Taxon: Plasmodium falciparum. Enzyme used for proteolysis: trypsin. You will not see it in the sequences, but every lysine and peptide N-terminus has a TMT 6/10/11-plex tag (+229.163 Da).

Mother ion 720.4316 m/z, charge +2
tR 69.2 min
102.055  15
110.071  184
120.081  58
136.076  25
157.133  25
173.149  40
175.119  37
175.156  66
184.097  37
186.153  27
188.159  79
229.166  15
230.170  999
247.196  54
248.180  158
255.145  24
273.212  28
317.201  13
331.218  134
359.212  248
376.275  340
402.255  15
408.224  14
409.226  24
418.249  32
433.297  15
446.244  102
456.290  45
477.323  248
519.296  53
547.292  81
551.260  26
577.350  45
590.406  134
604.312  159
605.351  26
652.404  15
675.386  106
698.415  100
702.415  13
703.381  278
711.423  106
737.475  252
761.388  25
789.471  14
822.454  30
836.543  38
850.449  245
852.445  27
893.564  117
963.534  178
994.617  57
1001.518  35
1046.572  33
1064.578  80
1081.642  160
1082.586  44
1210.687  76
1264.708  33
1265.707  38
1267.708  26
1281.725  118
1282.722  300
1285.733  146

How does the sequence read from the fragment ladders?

The precursor m/z of 720.4316 at charge 2+ translates to a neutral mass of 1438.849 Da.

y series, reading in from the C-terminus, initial value water plus a proton (19.018):
y1 376.275: +357.257 = K(+229.16)
y2 477.323: +101.048 = T
y3 590.406: +113.083 = L/I
y4 737.475: +147.069 = F
y5 836.543: +99.068 = V
y6 893.564: +57.021 = G
y7 994.617: +101.053 = T
y8 1081.642: +87.025 = S
Between the last y ion and the whole peptide (MH+): 358.21 = E with the terminal +229.16

For the b series, read from the N-terminus and start from a proton (1.007):
b1 359.212: +358.205 = E with the terminal +229.16
b2 446.244: +87.032 = S
b3 547.292: +101.048 = T
b4 604.312: +57.020 = G
b5 703.381: +99.069 = V
b6 850.449: +147.068 = F
b7 963.534: +113.085 = L/I
b8 1064.578: +101.044 = T
Mass difference, last b ion to MH+ minus H2O: 357.27 = K(+229.16)

The spectrum matches ESTGVFLTK, whose calculated mass is 1438.844 Da. The mass differences alone cannot distinguish L from I.

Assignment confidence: 99%
Peak annotations:
whole tag	230.170
y1	376.275
b5	703.381
y4	737.475
b1	359.212
y2	477.323
b6	850.449
b7	963.534
y8	1081.642
b4	604.312
y3	590.406
a1	331.218
y6	893.564
a5	675.386
precursor-H2O++	711.423
b2	446.244
b3	547.292
b8	1064.578
immonium F	120.081
y7	994.617
a3	519.296
y5	836.543
b8-H2O	1046.572
a2	418.249
a6	822.454
immonium E	102.055